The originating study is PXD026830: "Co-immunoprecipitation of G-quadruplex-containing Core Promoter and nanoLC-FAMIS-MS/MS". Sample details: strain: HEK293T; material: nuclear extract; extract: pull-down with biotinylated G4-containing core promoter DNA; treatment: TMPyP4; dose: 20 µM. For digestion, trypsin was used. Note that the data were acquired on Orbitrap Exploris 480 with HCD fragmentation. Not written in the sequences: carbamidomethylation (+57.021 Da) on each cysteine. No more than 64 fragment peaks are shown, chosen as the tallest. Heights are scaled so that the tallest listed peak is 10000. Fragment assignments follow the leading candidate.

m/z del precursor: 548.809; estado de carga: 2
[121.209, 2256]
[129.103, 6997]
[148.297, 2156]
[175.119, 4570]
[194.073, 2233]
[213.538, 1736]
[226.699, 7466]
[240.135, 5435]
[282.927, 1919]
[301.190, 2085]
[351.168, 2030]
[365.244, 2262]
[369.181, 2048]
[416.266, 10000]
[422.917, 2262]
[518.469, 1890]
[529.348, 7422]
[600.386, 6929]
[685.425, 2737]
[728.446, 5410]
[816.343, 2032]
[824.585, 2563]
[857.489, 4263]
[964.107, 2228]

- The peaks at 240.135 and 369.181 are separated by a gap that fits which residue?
  Spacing 129.046 -> glutamate (E), residue mass 129.043.

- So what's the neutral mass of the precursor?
  The value is 1095.603 Da, the product of (m/z − 1.00728) and 2.

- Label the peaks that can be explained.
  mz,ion
175.119,y1
416.266,y4
529.348,y5
600.386,y6
728.446,y7
857.489,y8
240.135,b2
369.181,b3
351.168,b3-H2O

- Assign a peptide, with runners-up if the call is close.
  [Gln->pyro-Glu]-QKEQAIGAIR - 99%

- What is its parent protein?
  UPF0488 protein C8orf33 (C8orf33, Q9H7E9), residues 134 to 143.

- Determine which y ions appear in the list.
  y1, y4, y5, y6, y7 and y8.

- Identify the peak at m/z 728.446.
  Assignment for m/z 728.446: y7, i.e. the last 7 residues (QAIGAIR), charge 1+.

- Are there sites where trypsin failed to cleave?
  The enzyme failed to cut after K2, giving a count of 1.